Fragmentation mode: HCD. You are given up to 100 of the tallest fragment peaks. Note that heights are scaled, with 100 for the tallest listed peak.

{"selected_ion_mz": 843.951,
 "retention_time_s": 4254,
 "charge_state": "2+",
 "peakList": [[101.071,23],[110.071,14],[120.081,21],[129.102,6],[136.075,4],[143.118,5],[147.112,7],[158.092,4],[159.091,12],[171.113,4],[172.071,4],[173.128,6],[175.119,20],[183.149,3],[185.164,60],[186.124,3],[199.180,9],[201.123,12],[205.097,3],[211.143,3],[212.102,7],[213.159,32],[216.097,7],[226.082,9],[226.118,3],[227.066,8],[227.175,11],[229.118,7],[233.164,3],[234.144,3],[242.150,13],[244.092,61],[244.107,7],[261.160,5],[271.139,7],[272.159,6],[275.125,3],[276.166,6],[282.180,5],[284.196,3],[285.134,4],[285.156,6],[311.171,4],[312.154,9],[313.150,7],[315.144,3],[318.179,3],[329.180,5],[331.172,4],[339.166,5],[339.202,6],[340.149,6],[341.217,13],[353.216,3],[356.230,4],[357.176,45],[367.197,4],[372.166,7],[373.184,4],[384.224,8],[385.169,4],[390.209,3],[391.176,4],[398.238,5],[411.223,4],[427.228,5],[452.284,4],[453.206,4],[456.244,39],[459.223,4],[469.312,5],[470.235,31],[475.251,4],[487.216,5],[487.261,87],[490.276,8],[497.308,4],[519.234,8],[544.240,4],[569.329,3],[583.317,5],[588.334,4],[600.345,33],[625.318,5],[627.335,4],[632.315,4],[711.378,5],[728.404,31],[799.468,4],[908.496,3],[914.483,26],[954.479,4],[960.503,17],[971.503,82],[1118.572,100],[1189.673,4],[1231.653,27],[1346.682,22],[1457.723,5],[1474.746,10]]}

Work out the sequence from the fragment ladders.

Charge 2+ and m/z 843.951 put the neutral mass of the precursor at 1685.887 Da.

y series from the C-terminal end, starting value H2O + H+ (19.018):
y1 175.119: +156.101 = R
y2 276.166: +101.047 = T
y3 390.209: +114.043 = N
y4 487.261: +97.052 = P
y5 600.345: +113.084 = L/I
y6 728.404: +128.059 = Q
y7 914.483: +186.079 = W
y8 971.503: +57.020 = G
y9 1118.572: +147.069 = F
y10 1231.653: +113.081 = L/I
y11 1346.682: +115.029 = D
y12 1474.746: +128.064 = Q
Gap between the last y ion and the whole peptide (MH+): 212.15 = a gap that could be L/I + V

b fragments, read from the N-terminus, starting with one proton (1.007):
b2 213.159: +212.152 = a gap that could be L/I + V
b3 341.217: +128.058 = Q
b4 456.244: +115.027 = D
b5 569.329: +113.085 = L/I

That gives {212.152}QDLFGWQLPNTR; these steps do not settle the rest. Mass does not tell L from I, so L stands for either.

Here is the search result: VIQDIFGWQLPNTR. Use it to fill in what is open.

212.152 Da is VI, whose residues add up to 212.152.
Total: 1685.889 Da calculated, 1685.887 Da from the precursor.

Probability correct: 0.99
Matched peaks: y9 = 1118.572; y4 = 487.261; y8 = 971.503; internal QD = 244.092; a2 = 185.164; internal IQD = 357.176; b4 = 456.244; y5 = 600.345; b2 = 213.159; y4-NH3 = 470.235; y6 = 728.404; y10 = 1231.653; y7 = 914.483; imm Q = 101.071; y11 = 1346.682; imm F = 120.081; y1 = 175.119; b3 = 341.217; internal IQ = 242.150; imm W = 159.091; internal DI-CO = 201.123; y12 = 1474.746; internal FGWQ = 519.234; internal NT = 216.097; internal GWQ = 372.166; internal DI = 229.118; internal GW = 244.107; internal PN = 212.102; internal PNT = 313.150; y2 = 276.166; internal QLP = 339.202; y12-NH3 = 1457.723; y5-NH3 = 583.317; internal IF = 261.160; y6-NH3 = 711.378; y3-NH3 = 373.184; internal FGW = 391.176; y1-NH3 = 158.092; y8-NH3 = 954.479; internal LP-CO = 183.149; y3 = 390.209; internal WQ = 315.144; internal IFG = 318.179; internal LP = 211.143; internal FG = 205.097; internal IF-CO = 233.164; b5 = 569.329